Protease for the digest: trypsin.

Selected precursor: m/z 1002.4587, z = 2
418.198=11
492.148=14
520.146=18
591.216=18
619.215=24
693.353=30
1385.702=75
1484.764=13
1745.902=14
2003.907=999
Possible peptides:
  C(pyrocam)DFNVPLQDGKITDENR	0.35
Measured neutral mass: 2002.903 Da
Annotated peaks:
418.198,y3
520.146,b4
591.216,a5
619.215,b5
693.353,y12(2+)
1385.702,y12
1484.764,y13
1745.902,y15
2003.907,prec